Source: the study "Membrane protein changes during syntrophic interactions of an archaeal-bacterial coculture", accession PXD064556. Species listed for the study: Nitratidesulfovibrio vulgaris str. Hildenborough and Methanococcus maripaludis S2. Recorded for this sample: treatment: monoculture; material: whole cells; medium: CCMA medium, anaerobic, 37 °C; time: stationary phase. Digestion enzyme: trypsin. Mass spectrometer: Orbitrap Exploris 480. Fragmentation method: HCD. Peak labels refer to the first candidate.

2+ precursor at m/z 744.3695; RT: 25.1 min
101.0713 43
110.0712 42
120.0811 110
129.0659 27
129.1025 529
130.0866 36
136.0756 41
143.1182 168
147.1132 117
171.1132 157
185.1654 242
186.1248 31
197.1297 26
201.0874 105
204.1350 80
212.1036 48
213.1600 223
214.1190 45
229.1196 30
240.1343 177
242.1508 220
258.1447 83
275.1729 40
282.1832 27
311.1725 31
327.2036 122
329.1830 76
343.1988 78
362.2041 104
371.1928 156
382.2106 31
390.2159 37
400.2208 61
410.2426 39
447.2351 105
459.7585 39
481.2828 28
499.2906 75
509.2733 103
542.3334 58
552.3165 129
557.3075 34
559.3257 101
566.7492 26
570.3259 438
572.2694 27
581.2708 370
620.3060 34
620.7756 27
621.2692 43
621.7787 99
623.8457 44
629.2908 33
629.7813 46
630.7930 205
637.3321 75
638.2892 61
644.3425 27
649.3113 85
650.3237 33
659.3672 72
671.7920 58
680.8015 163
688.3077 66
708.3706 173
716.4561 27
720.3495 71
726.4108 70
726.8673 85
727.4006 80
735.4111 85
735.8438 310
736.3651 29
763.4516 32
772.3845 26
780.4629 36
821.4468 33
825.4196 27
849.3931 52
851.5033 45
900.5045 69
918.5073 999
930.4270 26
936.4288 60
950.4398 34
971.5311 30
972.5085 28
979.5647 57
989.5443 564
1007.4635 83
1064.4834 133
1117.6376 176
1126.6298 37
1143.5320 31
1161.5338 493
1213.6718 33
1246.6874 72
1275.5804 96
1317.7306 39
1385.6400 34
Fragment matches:
147.1132	y1 +K
204.1350	y2 +G
390.2159	y3 +W
447.2351	y4 +G
649.3113	y5 +W[Oxidation]
720.3495	y6 +A
849.3931	y7 +E
950.4398	y8 +T
1007.4635	y9 +G
1064.4834	y10 +G
1161.5338	y11 +P
581.2708	y11++
1275.5804	y12 +N
638.2892	y12++
213.1600	b2 +IV
327.2036	b3 +N
481.2828	b5 +PG
129.1025	y1-H2O
130.0866	y1-NH3
186.1248	y2-H2O
1143.5320	y11-H2O
572.2694	y11-H2O++
629.2908	y12-H2O++
629.7813	y12-NH3++
185.1654	a2
212.1036	internal PGG
311.1725	internal VNP
Proposed sequence: IVNPGGTEAW[Oxidation]GWGK
Posterior probability: 0.90
Modifications: oxidation on W10; Formula: C68H98N18O20; Theoretical neutral mass: 1486.7205 Da; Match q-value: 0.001; Precursor neutral mass: 1486.724 Da; Order taken from the database: I1-V2